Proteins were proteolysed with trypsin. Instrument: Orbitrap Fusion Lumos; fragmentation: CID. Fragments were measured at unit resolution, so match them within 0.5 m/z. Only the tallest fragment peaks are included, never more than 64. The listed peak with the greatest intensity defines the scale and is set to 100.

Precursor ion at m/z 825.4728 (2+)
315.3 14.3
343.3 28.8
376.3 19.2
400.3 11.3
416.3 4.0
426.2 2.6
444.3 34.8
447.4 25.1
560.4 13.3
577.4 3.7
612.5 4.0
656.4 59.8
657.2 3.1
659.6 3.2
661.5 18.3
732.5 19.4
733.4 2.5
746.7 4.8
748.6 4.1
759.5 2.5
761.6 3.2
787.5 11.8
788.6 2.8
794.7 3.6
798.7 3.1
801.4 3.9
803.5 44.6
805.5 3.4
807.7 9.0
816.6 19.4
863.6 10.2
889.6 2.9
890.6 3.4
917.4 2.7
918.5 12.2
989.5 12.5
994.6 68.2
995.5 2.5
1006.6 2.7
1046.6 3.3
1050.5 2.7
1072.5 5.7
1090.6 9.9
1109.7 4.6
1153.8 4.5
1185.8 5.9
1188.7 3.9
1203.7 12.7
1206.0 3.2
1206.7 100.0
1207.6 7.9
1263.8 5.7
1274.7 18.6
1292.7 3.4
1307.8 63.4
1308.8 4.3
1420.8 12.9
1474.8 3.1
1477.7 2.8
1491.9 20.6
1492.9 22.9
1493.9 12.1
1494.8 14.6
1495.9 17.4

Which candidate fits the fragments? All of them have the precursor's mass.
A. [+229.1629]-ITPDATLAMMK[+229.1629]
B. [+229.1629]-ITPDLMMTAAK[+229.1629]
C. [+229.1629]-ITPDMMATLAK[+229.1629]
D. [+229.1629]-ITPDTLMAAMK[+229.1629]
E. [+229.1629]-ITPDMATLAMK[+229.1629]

C.

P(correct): 0.99
Fragment matches:
376.3 → y1
447.4 → y2
560.4 → y3
661.5 → y4
732.5 → y5
863.6 → y6
994.6 → y7
1109.7 → y8
1206.7 → y9
1307.8 → y10
343.3 → b1
444.3 → b2
656.4 → b4
787.5 → b5
918.5 → b6
989.5 → b7
1090.6 → b8
1203.7 → b9
1274.7 → b10
1188.7 → y9-H2O
426.2 → b2-H2O
1072.5 → b8-H2O
1185.8 → b9-H2O
315.3 → a1
416.3 → a2
759.5 → a5
816.6 → prec-H2O 2+
657.2 → b4 isotope
733.4 → y5 isotope
788.6 → b5 isotope
995.5 → y7 isotope
1207.6 → y9 isotope
1308.8 → y10 isotope